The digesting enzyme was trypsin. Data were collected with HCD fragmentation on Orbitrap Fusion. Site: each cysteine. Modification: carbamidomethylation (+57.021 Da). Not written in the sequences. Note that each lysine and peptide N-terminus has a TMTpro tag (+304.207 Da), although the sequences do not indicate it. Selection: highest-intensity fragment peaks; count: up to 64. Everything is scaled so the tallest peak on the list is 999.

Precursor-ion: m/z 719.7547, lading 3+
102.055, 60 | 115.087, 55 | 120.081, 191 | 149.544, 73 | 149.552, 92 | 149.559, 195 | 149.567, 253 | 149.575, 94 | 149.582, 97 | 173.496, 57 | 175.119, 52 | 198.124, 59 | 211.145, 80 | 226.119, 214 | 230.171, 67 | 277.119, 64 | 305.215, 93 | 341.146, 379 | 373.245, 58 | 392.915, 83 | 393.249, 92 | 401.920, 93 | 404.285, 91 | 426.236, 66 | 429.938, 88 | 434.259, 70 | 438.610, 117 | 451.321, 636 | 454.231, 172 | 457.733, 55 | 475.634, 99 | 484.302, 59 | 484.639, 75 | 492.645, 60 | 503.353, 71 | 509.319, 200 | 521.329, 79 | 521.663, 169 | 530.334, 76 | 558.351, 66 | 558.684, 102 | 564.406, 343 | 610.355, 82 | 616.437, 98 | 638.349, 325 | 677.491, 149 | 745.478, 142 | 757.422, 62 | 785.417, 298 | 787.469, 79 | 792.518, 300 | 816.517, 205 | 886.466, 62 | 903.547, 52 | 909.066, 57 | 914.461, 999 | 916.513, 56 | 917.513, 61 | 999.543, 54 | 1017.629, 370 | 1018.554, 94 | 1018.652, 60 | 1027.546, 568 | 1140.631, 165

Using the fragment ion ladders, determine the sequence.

For precursor m/z 719.7547 and charge 3+: neutral mass 2156.242 Da.

From the C-terminus, the y series, with water plus one proton (19.018) as its origin:
y1 451.321: +432.303 = K(+304.21)
y2 564.406: +113.085 = L/I
y3 677.491: +113.085 = L/I
y4 792.518: +115.027 = D
y6 1017.629: +225.111 = possibly P + Q
MH+ - last y ion: 1139.62 = a gap, not read here

b series read N-terminus first; origin at a proton (1.007):
b1 434.259: +433.252 = E with the terminal +304.21
b3 638.349: +204.090 = possibly F + G
b4 785.417: +147.068 = F
b5 914.461: +129.044 = E
b6 1027.546: +113.085 = L/I
b7 1140.631: +113.085 = L/I

These steps get as far as E<204.090>FELL<225.111>DLLK, leaving the gaps open. Leu and Ile weigh the same, so both are written L.

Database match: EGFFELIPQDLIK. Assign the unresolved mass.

GF accounts for the 204.090 gap (calc. 204.090).
PQ accounts for the 225.111 gap (calc. 225.111).
Total: 2156.238 Da calculated, 2156.242 Da from the precursor.

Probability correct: 99%
Annotated peaks: 102.055 -> imm E | 120.081 -> imm F | 198.124 -> int(PQ-CO) | 211.145 -> int(IP) | 226.119 -> int(PQ) | 277.119 -> int(FE) | 305.215 -> intact tag | 341.146 -> int(PQD) | 434.259 -> b1 | 451.321 -> y1 | 454.231 -> int(IPQD) | 509.319 -> y6++ | 564.406 -> y2 | 610.355 -> a3 | 638.349 -> b3 | 677.491 -> y3 | 757.422 -> a4 | 785.417 -> b4 | 792.518 -> y4 | 886.466 -> a5 | 903.547 -> y5-NH3 | 914.461 -> b5 | 1017.629 -> y6 | 1027.546 -> b6 | 1140.631 -> b7